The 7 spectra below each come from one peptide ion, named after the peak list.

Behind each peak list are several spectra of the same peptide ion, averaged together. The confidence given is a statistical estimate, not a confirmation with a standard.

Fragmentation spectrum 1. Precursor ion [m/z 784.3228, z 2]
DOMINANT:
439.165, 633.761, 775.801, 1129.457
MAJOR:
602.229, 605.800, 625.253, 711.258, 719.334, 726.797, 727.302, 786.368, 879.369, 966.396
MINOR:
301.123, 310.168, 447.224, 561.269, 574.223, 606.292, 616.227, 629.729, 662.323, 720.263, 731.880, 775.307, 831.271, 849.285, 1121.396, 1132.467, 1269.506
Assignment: DWHYSC[Carbamidomethyl]GTNHYK [99%]
Cleavages seen: 11 of 11
Assigned peaks: 301.123 is internal HY, 310.168 is y2+, 439.165 is b3+, 447.224 is y3+, 561.269 is y4+, 574.223 is a4+, 602.229 is b4+, 625.253 is y10-NH3++, 629.729 is b10++, 633.761 is y10++, 662.323 is y5+, 711.258 is b11++, 719.334 is y6+, 726.797 is y11++, 727.302 is y11++ isotope, 775.307 is prec-H2O++, 775.801 is prec-NH3++, 831.271 is b6-H2O+, 849.285 is b6+, 879.369 is y7+, 966.396 is y8+, 1121.396 is b9+, 1129.457 is y9+

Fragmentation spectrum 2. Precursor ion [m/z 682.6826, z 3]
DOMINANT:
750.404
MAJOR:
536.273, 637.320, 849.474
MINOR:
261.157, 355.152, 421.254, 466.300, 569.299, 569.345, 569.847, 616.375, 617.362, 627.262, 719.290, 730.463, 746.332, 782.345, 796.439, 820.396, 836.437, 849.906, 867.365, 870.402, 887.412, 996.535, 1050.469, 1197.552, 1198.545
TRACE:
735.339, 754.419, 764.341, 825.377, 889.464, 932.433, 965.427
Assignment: FLAPQESGGYFVLTDVFR [90%]
Cleavages seen: 8 of 17
Assigned peaks: 261.157 is b2+, 355.152 is internal PQE, 421.254 is y3+, 536.273 is y4+, 637.320 is y5+, 750.404 is y6+, 849.474 is y7+, 870.402 is b9-NH3+, 887.412 is b9+, 996.535 is y8+, 1050.469 is b10+, 1197.552 is b11+

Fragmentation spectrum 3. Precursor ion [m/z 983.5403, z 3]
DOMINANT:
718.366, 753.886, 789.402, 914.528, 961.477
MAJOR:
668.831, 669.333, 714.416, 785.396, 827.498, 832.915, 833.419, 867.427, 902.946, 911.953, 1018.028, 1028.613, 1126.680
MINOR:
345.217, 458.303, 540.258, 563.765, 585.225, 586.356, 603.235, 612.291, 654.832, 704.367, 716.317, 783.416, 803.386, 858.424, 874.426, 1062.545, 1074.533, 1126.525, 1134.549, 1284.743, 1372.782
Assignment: GGHAAGPQHVVDPIVAASSAVLSLQQLVAR [99%]
Cleavages seen: 15 of 29
Assigned peaks: 345.217 is y3+, 458.303 is y4+, 563.765 is b12++, 586.356 is y5+, 612.291 is b13++, 668.831 is b14++, 669.333 is b14++ isotope, 714.416 is y6+, 718.366 is b15++, 753.886 is b16++, 789.402 is b17++, 827.498 is y7+, 832.915 is b18++, 833.419 is b18++ isotope, 867.427 is b19-H2O++, 902.946 is b20-H2O++, 911.953 is b20++, 914.528 is y8+, 961.477 is b21++, 1018.028 is b22++, 1126.525 is b12+, 1126.680 is y10+, 1284.743 is y12+

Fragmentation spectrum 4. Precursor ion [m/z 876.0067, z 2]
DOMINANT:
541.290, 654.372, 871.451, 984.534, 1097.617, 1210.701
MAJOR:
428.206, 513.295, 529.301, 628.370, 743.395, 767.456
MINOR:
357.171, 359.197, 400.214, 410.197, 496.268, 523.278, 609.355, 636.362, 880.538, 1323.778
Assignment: GLGEAIIIIQDVGLSPR [99%]
Cleavages seen: 10 of 16
Assigned peaks: 357.171 is b4+, 359.197 is y3+, 400.214 is a5+, 410.197 is b5-H2O+, 428.206 is b5+, 513.295 is a6+, 523.278 is b6-H2O+, 529.301 is y5+, 541.290 is b6+, 628.370 is y6+, 636.362 is b7-H2O+, 654.372 is b7+, 743.395 is y7+, 767.456 is b8+, 871.451 is y8+, 880.538 is b9+, 984.534 is y9+, 1097.617 is y10+, 1210.701 is y11+, 1323.778 is y12+

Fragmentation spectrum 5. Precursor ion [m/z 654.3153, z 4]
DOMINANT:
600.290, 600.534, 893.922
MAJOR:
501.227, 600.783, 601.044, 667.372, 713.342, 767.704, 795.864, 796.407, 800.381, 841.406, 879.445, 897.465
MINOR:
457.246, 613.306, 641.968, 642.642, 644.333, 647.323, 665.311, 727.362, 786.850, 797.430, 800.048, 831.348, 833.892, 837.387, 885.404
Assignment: ESPYLTHPVFN[Deamidated]MYHTEHELLR [90%]
Cleavages seen: 9 of 20
Assigned peaks: 600.290 is y19++++, 600.534 is y19++++ isotope, 600.783 is y19++++ 2nd isotope, 601.044 is y19++++ 3rd isotope, 641.968 is y15+++, 667.372 is y5+, 713.342 is y17+++, 767.704 is y18+++, 786.850 is y12-H2O++, 795.864 is y12++, 796.407 is y6+, 800.048 is y19+++, 800.381 is y19+++ isotope, 879.445 is y7-H2O+, 885.404 is y14-NH3++, 893.922 is y14++, 897.465 is y7+

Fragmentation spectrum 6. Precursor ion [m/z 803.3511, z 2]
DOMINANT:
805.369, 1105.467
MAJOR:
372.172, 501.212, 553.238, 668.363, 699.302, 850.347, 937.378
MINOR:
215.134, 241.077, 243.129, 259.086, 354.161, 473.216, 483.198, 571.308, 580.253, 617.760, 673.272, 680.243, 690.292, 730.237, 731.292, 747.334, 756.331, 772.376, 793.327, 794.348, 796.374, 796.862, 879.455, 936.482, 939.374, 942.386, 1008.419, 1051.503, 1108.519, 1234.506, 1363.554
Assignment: ELEEPASGIDDDMGK [99%]
Cleavages seen: 8 of 14
Assigned peaks: 215.134 is a2+, 241.077 is internal EE-H2O, 243.129 is b2+, 259.086 is internal EE, 354.161 is b3-H2O+, 372.172 is b3+, 473.216 is a4+, 483.198 is b4-H2O+, 501.212 is b4+, 553.238 is y11++, 580.253 is b5-H2O+, 617.760 is y12++, 673.272 is y13-H2O++, 680.243 is y6+, 756.331 is b7+, 793.327 is y7+, 850.347 is y8+, 937.378 is y9+, 1008.419 is y10+, 1105.467 is y11+, 1234.506 is y12+, 1363.554 is y13+

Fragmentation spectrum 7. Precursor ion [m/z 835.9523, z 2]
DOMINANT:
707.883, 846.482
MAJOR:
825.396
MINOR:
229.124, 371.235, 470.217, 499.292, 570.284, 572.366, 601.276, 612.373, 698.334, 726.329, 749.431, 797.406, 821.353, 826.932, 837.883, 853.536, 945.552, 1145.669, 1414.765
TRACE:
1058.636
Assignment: GAGAPGDSLVPHLQPVR [99%]
Cleavages seen: 9 of 16
Assigned peaks: 371.235 is y3+, 470.217 is internal PGDSL, 499.292 is y4+, 612.373 is y5+, 698.334 is a9+, 707.883 is y13++, 726.329 is b9+, 749.431 is y6+, 797.406 is a10+, 825.396 is b10+, 826.932 is prec-H2O++, 846.482 is y7+, 945.552 is y8+, 1058.636 is y9+, 1145.669 is y10+, 1414.765 is y13+

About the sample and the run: Sample species: Zea mays. MS/MS fragmentation: CID.